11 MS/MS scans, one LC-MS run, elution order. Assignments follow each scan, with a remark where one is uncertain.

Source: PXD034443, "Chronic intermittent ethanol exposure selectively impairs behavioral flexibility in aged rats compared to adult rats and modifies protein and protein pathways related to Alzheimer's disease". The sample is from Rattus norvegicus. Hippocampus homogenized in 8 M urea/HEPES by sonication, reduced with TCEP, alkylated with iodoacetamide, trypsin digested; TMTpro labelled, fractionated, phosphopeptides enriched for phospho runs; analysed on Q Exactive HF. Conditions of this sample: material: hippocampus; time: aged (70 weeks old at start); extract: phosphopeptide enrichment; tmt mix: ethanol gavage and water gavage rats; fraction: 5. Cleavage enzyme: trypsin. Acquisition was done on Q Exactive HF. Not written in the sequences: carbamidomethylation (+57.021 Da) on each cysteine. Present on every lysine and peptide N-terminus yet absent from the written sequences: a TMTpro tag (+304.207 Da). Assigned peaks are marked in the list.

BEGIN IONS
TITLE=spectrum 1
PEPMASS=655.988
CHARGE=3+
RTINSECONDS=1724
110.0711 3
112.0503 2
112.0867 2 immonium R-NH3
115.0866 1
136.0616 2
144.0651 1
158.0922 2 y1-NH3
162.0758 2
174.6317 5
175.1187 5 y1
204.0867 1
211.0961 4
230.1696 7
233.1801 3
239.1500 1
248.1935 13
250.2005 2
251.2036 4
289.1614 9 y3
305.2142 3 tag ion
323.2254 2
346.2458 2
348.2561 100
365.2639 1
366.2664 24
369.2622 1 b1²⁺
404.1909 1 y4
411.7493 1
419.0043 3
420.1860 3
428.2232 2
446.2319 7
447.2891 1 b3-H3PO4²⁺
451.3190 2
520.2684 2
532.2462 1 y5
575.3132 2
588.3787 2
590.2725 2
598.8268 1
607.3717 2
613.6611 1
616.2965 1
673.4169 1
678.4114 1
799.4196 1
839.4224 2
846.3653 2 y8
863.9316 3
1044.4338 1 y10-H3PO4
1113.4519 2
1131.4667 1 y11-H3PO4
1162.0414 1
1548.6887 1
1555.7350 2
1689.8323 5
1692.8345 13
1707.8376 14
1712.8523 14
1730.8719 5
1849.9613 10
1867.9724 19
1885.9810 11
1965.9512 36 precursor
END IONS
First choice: KSS[+79.9663]EGQEQDGGR
Estimated confidence: likely
Competing matches: KS[+79.9663]SEGQEQDGGR [unlikely]

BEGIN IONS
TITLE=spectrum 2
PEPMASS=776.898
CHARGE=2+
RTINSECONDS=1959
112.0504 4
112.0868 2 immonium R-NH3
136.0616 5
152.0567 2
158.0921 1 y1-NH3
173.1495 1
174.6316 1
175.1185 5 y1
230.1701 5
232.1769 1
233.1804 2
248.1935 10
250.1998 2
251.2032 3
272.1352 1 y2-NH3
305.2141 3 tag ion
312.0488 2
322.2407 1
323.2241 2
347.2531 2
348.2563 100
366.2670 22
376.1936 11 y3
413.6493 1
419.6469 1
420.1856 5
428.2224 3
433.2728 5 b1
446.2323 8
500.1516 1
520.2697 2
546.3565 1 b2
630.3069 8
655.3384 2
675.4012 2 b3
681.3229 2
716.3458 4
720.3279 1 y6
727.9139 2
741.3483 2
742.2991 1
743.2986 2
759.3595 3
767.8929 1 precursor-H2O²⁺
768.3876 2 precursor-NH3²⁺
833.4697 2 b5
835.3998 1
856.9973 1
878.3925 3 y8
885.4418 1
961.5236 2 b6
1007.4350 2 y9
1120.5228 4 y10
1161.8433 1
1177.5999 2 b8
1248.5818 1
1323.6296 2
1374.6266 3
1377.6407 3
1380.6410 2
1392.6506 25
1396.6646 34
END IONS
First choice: QLESAQTDSNR
Estimated confidence: probable

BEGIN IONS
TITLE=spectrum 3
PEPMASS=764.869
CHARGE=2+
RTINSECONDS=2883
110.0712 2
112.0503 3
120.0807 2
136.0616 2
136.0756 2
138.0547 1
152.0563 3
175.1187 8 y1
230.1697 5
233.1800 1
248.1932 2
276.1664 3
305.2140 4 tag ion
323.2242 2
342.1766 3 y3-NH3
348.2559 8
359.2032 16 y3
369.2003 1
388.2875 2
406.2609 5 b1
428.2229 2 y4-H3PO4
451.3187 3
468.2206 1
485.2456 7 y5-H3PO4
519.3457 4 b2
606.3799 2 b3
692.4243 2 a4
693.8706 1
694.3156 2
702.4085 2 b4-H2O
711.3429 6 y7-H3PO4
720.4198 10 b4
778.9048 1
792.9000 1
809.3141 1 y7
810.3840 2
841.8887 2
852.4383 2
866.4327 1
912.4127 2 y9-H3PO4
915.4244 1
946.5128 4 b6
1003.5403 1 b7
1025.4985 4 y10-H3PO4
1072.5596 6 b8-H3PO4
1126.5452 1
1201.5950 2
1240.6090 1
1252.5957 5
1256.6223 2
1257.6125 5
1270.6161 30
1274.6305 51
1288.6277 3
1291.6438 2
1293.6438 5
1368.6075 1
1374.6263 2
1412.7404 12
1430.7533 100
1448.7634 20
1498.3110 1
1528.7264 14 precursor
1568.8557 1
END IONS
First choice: TISNPEGS[+79.9663]PSR
Estimated confidence: confident

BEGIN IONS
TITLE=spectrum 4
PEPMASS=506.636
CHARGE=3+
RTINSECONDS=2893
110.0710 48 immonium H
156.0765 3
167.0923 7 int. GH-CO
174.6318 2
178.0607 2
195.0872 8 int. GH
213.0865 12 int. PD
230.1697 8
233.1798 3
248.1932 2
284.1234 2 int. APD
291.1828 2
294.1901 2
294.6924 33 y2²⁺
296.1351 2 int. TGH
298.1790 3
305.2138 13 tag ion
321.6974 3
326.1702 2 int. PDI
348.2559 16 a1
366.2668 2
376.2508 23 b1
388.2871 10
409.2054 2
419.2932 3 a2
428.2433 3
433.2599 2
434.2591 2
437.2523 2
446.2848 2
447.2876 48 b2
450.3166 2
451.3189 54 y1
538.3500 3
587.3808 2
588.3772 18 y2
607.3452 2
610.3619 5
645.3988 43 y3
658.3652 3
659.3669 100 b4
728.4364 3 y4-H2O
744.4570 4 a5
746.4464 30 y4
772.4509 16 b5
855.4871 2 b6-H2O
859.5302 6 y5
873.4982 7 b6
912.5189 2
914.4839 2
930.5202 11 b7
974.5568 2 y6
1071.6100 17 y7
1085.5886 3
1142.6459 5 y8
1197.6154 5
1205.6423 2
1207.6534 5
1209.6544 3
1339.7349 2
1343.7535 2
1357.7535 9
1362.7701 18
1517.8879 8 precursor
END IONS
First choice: AAPDITGHK
Estimated confidence: confident

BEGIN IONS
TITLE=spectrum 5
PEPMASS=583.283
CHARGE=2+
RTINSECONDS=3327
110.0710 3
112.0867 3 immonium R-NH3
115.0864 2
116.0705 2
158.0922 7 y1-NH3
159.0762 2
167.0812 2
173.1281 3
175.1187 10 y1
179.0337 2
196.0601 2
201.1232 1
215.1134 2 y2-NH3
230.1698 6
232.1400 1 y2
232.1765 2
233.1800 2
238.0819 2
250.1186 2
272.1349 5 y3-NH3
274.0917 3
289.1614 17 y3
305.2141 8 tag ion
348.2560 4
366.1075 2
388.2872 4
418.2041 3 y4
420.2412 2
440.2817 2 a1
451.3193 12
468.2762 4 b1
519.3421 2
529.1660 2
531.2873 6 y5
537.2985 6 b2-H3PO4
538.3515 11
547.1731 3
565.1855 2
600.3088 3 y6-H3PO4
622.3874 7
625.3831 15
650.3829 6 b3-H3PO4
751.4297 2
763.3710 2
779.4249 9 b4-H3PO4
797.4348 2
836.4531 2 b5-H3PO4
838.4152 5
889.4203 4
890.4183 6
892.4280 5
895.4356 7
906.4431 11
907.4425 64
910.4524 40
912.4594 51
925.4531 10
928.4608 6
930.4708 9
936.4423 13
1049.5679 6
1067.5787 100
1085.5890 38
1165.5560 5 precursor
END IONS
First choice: YS[+79.9663]LEGGR
Estimated confidence: probable

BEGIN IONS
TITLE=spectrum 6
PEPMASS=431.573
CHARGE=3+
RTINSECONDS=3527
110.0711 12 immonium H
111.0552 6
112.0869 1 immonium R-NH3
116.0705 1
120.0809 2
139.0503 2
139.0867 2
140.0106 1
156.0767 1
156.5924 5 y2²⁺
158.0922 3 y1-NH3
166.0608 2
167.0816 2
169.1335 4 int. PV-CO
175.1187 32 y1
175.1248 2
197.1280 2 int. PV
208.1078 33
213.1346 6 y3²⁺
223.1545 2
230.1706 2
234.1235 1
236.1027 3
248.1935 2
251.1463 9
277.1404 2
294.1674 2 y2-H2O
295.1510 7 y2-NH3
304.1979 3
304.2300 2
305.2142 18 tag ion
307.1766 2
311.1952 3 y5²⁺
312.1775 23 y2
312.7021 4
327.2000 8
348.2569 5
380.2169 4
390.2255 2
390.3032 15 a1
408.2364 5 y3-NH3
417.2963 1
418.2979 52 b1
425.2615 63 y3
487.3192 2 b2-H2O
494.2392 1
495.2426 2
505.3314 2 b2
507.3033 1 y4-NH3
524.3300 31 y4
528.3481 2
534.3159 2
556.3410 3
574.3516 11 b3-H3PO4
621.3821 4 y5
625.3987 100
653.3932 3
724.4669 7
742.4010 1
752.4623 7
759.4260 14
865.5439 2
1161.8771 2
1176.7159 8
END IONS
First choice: LSS[+79.9663]PVLHR
Estimated confidence: confident

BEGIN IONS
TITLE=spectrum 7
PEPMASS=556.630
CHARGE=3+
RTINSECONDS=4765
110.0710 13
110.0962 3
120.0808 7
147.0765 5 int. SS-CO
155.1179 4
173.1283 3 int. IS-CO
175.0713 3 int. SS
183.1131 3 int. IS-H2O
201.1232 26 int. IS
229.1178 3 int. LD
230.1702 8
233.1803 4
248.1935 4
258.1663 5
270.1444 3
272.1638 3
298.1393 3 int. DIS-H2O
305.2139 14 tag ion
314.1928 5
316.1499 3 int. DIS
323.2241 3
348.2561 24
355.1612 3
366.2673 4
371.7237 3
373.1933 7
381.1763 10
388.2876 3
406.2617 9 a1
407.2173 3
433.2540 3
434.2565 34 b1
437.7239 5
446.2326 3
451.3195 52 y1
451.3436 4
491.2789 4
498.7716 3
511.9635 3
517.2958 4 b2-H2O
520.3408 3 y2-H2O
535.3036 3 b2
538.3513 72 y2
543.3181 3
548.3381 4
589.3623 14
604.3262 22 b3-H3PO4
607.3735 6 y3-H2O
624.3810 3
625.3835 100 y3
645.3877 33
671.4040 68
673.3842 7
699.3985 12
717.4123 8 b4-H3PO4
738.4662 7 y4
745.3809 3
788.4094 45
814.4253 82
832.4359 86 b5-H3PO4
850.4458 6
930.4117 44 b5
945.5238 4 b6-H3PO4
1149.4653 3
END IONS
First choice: ETS[+79.9663]LDISSK
Estimated confidence: confident

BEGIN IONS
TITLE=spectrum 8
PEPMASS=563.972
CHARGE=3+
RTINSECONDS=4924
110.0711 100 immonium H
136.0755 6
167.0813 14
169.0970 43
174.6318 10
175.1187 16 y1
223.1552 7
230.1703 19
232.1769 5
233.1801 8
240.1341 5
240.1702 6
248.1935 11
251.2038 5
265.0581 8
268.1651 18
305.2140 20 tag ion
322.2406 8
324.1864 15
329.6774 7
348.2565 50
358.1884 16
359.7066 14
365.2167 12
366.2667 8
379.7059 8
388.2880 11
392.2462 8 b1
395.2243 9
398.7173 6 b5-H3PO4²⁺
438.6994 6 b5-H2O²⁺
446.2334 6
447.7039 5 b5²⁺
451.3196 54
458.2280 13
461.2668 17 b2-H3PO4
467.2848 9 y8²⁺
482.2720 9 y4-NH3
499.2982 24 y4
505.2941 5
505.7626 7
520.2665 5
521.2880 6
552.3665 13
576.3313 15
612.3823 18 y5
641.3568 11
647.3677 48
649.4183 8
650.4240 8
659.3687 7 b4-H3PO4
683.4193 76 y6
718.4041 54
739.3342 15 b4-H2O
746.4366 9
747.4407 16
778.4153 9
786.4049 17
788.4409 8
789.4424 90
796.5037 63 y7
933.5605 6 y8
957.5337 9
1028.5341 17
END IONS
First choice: SS[+79.9663]PTHLALPNIR
Estimated confidence: probable

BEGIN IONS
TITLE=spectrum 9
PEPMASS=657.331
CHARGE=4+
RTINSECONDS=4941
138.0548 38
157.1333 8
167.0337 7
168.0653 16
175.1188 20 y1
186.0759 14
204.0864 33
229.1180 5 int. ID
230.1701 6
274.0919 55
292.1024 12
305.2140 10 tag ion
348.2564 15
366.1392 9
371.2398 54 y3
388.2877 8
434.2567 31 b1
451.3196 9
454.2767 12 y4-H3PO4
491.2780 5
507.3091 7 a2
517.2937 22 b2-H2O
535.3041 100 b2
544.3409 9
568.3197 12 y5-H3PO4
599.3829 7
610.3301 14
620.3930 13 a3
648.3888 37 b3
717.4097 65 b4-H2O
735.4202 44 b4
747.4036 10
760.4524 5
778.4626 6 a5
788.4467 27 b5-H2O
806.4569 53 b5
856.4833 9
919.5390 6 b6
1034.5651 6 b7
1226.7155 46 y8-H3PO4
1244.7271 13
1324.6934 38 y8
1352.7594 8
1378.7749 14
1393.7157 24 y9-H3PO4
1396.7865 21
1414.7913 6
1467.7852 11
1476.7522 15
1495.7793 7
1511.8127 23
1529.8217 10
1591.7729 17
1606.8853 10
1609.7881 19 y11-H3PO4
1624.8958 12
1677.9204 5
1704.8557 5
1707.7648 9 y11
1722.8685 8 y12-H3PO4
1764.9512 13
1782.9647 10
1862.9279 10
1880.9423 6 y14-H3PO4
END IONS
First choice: ETISAIDTS[+79.9663]PKENT[+79.9663]PVR
Estimated confidence: probable
Competing matches: ETISAIDT[+79.9663]SPKENT[+79.9663]PVR [unlikely]

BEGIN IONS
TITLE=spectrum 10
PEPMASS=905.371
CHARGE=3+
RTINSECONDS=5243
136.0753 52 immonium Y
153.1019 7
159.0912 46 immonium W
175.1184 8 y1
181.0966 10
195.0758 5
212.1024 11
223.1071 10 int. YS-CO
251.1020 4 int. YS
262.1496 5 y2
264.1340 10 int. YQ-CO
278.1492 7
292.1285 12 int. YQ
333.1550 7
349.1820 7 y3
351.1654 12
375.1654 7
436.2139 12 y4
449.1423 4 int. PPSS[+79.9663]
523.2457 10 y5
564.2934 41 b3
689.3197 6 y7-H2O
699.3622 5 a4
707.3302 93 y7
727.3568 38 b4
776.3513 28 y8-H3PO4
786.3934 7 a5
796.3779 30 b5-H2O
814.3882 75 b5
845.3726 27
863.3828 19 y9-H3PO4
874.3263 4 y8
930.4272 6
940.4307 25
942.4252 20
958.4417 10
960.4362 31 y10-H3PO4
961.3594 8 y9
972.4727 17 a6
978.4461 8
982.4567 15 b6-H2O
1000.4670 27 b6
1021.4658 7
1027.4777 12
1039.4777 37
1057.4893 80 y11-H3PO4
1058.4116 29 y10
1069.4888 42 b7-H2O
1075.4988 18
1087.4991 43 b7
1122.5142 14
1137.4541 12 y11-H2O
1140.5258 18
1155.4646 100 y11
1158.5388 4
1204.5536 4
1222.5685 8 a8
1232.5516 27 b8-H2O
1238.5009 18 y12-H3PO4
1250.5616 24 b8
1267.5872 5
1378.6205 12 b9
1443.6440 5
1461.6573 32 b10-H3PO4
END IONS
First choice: GSDYSWSYQT[+79.9663]PPSS[+79.9663]PSSSSSR
Estimated confidence: confident

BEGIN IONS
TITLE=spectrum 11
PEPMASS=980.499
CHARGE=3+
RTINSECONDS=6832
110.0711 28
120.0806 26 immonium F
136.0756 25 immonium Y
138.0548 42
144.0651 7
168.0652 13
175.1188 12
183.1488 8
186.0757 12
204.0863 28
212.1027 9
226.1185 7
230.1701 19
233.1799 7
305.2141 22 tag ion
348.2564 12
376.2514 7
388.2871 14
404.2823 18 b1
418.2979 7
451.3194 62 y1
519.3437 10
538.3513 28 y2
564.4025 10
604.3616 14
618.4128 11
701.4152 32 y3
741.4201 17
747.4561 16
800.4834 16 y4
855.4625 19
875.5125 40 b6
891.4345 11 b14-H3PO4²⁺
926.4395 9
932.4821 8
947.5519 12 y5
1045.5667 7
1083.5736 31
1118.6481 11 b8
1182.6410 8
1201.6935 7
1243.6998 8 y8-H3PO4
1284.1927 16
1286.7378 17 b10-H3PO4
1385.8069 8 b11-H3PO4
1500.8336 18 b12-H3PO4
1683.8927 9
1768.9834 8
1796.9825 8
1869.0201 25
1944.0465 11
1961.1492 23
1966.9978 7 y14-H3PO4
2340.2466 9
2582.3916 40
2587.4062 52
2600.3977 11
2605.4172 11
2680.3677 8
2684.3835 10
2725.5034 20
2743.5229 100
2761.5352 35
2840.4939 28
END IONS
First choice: VGSVLDSRVS[+79.9663]VDS[+79.9663]NLFVYSK
Estimated confidence: probable